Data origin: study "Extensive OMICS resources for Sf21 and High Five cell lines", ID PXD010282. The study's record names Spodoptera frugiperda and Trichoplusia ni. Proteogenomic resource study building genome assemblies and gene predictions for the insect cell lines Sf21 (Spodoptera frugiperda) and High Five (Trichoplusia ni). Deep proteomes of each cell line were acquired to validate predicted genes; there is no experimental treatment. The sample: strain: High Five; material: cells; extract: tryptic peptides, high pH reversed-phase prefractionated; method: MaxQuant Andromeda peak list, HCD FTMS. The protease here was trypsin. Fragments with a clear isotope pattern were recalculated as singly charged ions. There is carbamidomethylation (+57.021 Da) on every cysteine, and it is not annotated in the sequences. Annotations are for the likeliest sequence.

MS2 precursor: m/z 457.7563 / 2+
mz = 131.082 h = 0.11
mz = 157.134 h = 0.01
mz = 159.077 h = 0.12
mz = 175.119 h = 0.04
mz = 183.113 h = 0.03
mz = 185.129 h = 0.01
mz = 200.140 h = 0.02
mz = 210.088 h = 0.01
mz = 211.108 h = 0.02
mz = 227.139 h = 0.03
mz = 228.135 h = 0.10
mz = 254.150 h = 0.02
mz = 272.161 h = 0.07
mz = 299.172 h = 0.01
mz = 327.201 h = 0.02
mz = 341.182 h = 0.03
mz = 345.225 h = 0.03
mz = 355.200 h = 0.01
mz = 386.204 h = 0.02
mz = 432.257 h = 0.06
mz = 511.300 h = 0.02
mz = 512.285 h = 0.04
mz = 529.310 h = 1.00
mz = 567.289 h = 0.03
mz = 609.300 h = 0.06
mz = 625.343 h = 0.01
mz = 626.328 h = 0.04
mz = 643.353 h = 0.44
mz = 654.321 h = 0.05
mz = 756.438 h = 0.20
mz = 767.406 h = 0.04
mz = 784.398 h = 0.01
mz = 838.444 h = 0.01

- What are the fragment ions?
  y1+ (175.119), y3+ (345.225), y4+ (432.257), y5+ (529.310), y6+ (643.353), y7+ (756.438), b2+ (159.077), b3+ (272.161), b4+ (386.204), y5-H2O+ (511.300), y5-NH3+ (512.285), y6-H2O+ (625.343), y6-NH3+ (626.328), b3-H2O+ (254.150), b7-H2O+ (609.300), a2+ (131.082), AL-CO internal (157.134), AL internal (185.129), LN-CO internal (200.140), LN internal (228.135), ALN internal (299.172), PSGI internal (355.200)

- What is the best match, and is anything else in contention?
  SALNPSGIR - 0.99

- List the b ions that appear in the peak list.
  b2, b3 and b4.

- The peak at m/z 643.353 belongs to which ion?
  The peak at m/z 643.353 is the ion y6+, which here means the last 6 residues (NPSGIR), charge 1+.

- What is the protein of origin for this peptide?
  Serine hydroxymethyltransferase (LOC113491873, A0A7E5V9B9, Trichoplusia ni), residues 428 to 436.